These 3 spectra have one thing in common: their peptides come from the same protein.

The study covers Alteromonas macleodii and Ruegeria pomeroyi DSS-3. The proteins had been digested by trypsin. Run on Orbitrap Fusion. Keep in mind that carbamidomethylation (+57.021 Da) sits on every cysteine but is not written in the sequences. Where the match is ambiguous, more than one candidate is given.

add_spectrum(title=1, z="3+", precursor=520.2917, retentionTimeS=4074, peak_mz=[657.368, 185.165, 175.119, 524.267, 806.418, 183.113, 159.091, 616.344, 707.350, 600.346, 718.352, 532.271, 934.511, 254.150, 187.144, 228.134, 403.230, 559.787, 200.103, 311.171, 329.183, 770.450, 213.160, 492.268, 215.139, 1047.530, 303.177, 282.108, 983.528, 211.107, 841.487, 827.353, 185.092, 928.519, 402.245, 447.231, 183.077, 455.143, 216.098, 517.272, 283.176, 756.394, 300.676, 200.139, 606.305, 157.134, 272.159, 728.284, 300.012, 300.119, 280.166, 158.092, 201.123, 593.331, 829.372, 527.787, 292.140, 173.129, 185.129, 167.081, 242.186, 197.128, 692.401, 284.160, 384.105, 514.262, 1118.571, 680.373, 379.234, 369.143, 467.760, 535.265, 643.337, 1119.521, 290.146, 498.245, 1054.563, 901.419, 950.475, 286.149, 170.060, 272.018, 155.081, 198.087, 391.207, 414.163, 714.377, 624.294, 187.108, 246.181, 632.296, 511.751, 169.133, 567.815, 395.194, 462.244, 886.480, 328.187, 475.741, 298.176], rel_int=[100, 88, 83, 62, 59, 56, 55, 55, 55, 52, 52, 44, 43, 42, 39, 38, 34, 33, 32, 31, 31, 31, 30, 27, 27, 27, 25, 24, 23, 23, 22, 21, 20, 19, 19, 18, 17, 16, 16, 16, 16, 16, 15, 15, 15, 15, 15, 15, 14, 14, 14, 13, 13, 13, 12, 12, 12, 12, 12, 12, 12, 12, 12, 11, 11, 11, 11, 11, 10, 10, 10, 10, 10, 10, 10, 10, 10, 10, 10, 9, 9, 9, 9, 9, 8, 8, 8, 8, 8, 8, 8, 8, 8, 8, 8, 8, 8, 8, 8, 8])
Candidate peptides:
- IVDPSIKVTATCVR 99%
Ions assigned:
175.119  y1 +R
535.265  y4 +TCV
606.305  y5 +A
707.350  y6 +T
806.418  y7 +V
934.511  y8 +K
467.760  y8++
567.815  y10++ +SI
616.344  y11++ +P
213.160  b2 +IV
328.187  b3 +D
158.092  y1-NH3
185.165  a2
254.150  internal VTA-H2O
272.159  internal VTA
280.166  internal PSI-H2O
282.108  internal DPS-H2O
298.176  internal PSI
300.119  internal DPS
Looks chimeric with: AQLKDSAQWELDR [z=3] - b2 200.103, y2 290.146, y3 403.230, y4 532.271, b6 643.337, b7 714.377, y5 718.352

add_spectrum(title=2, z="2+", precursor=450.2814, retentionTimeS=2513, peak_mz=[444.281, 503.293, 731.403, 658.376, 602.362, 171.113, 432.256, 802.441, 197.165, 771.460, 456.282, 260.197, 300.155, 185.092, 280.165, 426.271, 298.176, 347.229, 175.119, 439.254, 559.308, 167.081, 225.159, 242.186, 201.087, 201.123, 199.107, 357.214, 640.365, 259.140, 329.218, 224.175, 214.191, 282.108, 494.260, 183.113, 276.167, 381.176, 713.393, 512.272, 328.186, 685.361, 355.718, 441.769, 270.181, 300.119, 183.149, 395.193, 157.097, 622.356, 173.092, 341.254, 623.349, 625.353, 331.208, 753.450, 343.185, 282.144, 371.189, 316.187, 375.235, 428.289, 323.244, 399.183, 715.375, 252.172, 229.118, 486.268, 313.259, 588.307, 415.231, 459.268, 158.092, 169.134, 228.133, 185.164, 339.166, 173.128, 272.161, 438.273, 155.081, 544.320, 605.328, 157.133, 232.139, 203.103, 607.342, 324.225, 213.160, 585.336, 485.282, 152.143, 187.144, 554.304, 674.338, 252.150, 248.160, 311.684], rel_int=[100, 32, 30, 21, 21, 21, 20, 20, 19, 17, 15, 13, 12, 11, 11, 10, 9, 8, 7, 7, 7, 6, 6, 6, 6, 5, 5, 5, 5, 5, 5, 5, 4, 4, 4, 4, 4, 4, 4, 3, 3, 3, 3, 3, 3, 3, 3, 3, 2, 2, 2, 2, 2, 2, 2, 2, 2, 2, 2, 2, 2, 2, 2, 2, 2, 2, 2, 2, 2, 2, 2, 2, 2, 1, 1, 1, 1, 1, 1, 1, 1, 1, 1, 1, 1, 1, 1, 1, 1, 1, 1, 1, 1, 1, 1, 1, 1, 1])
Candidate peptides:
- KIVDPSIK 99%
Ions assigned:
260.197  y2 +IK
347.229  y3 +S
444.281  y4 +P
559.308  y5 +D
658.376  y6 +V
771.460  y7 +I
242.186  b2 +KI
341.254  b3 +V
456.282  b4 +D
640.365  b6 +PS
753.450  b7 +I
329.218  y3-H2O
426.271  y4-H2O
224.175  b2-H2O
225.159  b2-NH3
323.244  b3-H2O
324.225  b3-NH3
438.273  b4-H2O
439.254  b4-NH3
622.356  b6-H2O
311.684  b6-H2O++
214.191  a2
313.259  a3
428.289  a4
441.769  precursor-NH3++
157.097  internal PS-CO
167.081  internal PS-H2O
173.128  internal SI-CO
183.113  internal SI-H2O
185.092  internal PS
185.164  internal IV-CO
201.123  internal SI
213.160  internal IV
280.165  internal PSI-H2O
282.108  internal DPS-H2O
298.176  internal PSI
300.119  internal DPS
328.186  internal IVD
Looks chimeric with: VAEVAGVTR [z=2] - b2 171.113, y1 175.119, y2 276.167, b3 300.155, y3 375.235, y4 432.256, y5 503.293, y6 602.362, y7 731.403, y8 802.441

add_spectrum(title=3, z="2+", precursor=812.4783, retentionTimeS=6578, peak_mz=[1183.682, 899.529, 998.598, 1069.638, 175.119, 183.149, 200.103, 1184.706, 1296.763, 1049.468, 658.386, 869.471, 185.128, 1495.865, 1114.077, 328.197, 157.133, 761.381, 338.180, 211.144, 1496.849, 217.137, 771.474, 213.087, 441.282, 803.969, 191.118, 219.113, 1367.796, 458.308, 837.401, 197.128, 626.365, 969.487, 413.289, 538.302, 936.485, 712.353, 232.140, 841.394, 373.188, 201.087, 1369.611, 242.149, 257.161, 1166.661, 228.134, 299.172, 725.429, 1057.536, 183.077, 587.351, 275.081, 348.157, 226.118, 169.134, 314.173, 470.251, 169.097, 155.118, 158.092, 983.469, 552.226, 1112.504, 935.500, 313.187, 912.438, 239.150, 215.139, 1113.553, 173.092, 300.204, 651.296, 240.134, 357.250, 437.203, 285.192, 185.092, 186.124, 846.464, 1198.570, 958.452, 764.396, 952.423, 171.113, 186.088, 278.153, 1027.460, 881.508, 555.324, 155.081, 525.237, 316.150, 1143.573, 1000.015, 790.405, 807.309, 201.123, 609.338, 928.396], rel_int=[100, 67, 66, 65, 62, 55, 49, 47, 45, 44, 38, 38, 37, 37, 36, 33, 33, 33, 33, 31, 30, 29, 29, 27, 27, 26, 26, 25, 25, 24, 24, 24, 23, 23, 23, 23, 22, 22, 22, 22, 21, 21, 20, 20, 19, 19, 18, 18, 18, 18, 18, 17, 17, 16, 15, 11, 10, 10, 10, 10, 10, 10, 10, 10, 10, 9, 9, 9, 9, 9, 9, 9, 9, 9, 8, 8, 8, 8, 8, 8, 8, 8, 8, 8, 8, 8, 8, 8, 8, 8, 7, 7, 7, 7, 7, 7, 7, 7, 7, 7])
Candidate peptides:
- KGAALNAVQIAELLGR 99%
Ions assigned:
175.119  y1 +R
232.140  y2 +G
458.308  y4 +LL
587.351  y5 +E
658.386  y6 +A
771.474  y7 +I
899.529  y8 +Q
998.598  y9 +V
1069.638  y10 +A
1183.682  y11 +N
1296.763  y12 +L
1367.796  y13 +A
1495.865  y15 +GA
186.124  b2 +KG
257.161  b3 +A
328.197  b4 +A
441.282  b5 +L
555.324  b6 +N
626.365  b7 +A
725.429  b8 +V
1166.661  b12
158.092  y1-NH3
169.097  b2-NH3
239.150  b3-H2O
240.134  b3-NH3
538.302  b6-NH3
609.338  b7-NH3
300.204  a4
413.289  a5
803.969  precursor-NH3++
157.133  internal AL-CO
171.113  internal AV
173.092  internal AE-CO
183.077  internal AE-H2O
185.128  internal AL
186.088  internal NA
200.103  internal GAA
201.087  internal AE
228.134  internal LN
242.149  internal QI
299.172  internal ALN
313.187  internal QIA
314.173  internal IAE

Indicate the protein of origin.
Aspartate-semialdehyde dehydrogenase (asd, Q5LM52, Ruegeria pomeroyi).

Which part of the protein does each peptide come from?
KIVDPSIK (222-229), IVDPSIKVTATCVR (223-236), KGAALNAVQIAELLGR (319-334).

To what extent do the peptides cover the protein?
A total of 31 of 340 residues (9%).